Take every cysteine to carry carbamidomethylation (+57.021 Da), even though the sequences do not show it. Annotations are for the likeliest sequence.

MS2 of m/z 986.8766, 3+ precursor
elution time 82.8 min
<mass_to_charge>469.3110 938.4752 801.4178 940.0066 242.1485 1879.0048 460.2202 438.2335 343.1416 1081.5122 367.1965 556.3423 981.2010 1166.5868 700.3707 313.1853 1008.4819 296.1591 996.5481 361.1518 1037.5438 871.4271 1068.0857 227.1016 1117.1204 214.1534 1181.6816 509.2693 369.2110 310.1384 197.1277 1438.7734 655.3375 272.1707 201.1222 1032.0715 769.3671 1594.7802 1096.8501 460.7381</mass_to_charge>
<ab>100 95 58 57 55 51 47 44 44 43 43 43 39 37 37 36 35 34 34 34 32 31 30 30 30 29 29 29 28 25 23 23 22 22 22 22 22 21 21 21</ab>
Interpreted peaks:
| m/z | ion |
|---|---|
| 214.1534 | a2 |
| 227.1016 | internal-PE |
| 242.1485 | b2 |
| 296.1591 | b3-NH3 |
| 313.1853 | b3 |
| 367.1965 | b4-NH3 |
| 438.2335 | b5-NH3 |
| 469.3110 | y4 |
| 509.2693 | b6-NH3 |
| 556.3423 | y5 |
| 655.3375 | b7 |
| 940.0066 | y17++ |
| 981.2010 | precursor-NH3+++ |
| 996.5481 | y18++ |
| 1032.0715 | y19++ |
| 1117.1204 | y21++ |
| 1181.6816 | y11 |
| 1438.7734 | y13 |
| 1879.0048 | y17 |
Proposed sequence: QLAAAAEAVAALPETIQEAVQEVVSPPKK [90%]
Modified residues: none; Bonds covered: 11 of 28; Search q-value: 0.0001; Observed mass: 2957.608 Da
Likely co-fragmented peptide: VTCVVVDISKDDPEVQFSWFVDDVEVHTAQTQPR, 4+, precursor 987.23. Ions: b2 201.1222, y2 272.1707, b3 361.1518, b4 460.2202, y6 700.3707, y7 801.4178, y8 938.4752, y9 1037.5438, y10 1166.5868, y14 1594.7802

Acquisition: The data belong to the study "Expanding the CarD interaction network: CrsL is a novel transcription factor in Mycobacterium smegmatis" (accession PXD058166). The origin of the sample is Mycolicibacterium smegmatis. The sample: material: cells; genotype: ApeB-FLAG; treatment: anhydrotetracycline induction; dose: 10 ng/mL anhydrotetracycline; time: stationary phase (24 h); medium: Middlebrook 7H9 with 0.2% glycerol and 0.05% Tween 80; extract: anti-FLAG immunoprecipitation eluate. Enzyme used for proteolysis: trypsin. Tandem mass spectra were obtained on Orbitrap Fusion Lumos by means of HCD fragmentation.